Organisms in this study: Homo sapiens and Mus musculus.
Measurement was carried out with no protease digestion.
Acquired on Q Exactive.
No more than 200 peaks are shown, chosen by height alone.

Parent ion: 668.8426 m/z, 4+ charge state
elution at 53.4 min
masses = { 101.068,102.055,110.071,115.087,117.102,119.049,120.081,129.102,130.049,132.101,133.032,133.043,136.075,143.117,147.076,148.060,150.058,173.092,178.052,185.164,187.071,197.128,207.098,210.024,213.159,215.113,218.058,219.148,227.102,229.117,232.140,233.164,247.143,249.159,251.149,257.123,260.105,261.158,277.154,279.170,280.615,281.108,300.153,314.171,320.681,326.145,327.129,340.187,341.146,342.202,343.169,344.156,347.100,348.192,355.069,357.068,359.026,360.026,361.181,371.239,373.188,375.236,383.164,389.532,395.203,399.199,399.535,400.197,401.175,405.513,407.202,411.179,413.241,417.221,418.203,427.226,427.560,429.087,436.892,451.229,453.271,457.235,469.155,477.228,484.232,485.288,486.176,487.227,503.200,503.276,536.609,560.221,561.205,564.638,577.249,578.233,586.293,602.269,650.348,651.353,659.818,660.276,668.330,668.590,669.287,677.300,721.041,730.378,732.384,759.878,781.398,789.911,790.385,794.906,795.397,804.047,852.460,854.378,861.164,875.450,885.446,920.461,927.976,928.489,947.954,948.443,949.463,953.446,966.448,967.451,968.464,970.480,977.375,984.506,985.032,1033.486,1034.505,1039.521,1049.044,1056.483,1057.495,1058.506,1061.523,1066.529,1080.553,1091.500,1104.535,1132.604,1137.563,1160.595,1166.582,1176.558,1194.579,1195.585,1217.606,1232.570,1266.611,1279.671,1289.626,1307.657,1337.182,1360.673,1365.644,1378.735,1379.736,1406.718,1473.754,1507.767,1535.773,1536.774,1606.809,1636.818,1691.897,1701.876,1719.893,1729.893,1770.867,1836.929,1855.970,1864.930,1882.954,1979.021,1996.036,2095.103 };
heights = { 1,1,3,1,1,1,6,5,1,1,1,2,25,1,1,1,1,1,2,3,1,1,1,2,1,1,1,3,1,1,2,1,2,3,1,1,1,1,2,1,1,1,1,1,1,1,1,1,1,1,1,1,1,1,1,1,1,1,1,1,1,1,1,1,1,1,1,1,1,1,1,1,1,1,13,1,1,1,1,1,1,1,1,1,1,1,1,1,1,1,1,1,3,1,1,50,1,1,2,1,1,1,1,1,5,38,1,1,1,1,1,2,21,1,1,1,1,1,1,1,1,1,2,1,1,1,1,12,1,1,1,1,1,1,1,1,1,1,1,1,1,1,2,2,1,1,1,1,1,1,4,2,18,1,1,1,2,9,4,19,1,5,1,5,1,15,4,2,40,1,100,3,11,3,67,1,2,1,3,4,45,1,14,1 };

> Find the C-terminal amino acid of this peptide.
Glycine (G).

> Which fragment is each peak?
mz,ion
232.140,y2 +RG
361.181,y3 +E
418.203,y4 +G
578.233,y5 +C(+57.02)
677.300,y6 +V
790.385,y7 +L
953.446,y8 +Y
477.228,y8++
1066.529,y9 +L
1137.563,y10 +A
1266.611,y11 +E
247.143,b2 +FV
375.236,b3 +K
320.681,b5++ +QH
457.235,b7++ +LC(+57.02)
970.480,b8 +G
1194.579,b10 +SH
1307.657,b11 +L
1406.718,b12 +V
1535.773,b13 +E
1606.809,b14 +A
1719.893,b15 +L
1882.954,b16 +Y
1996.036,b17 +L
2095.103,b18 +V
215.113,y2-NH3
343.169,y3-H2O
344.156,y3-NH3
401.175,y4-NH3
560.221,y5-H2O
561.205,y5-NH3
280.615,y5-H2O++
281.108,y5-NH3++
660.276,y6-NH3
485.288,b4-H2O
1176.558,b10-H2O
759.878,b13-NH3++
794.906,b14-H2O++
795.397,b14-NH3++
1701.876,b15-H2O
1864.930,b16-H2O
1979.021,b17-NH3
219.148,a2
1166.582,a10
1279.671,a11
1378.735,a12
1507.767,a13
1691.897,a15
185.164,internal LV-CO
187.071,internal GE
213.159,internal LV
218.058,internal C(+57.02)G
229.117,internal VE
249.159,internal LY-CO
251.149,internal HL
260.105,internal VC(+57.02)
277.154,internal LY
300.153,internal VEA
314.171,internal EAL
342.202,internal LVE
347.100,internal C(+57.02)GE
348.192,internal ALY
373.188,internal LVC(+57.02)
395.203,internal GSHL
411.179,internal HLC(+57.02)
413.241,internal LVEA
503.200,internal C(+57.02)GER
102.055,imm. E
110.071,imm. H
120.081,imm. F
133.043,imm. C(cam)
136.075,imm. Y
1195.585,b10 M+1
1379.736,a12 M+1
1536.774,b13 M+1

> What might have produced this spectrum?
FVKQHLC(+57.02)GSHLVEALYLVC(+57.02)GERG
P(correct): 99%

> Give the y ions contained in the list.
y2, y3, y4, y5, y6, y7, y8, y9, y10 and y11.

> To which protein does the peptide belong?
Insulin-2 (Ins2, P01326, Mus musculus), residues 25 to 47.

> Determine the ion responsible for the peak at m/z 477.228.
It is y8++ at m/z 477.228: the last 8 residues (YLVCGERG), charge 2+.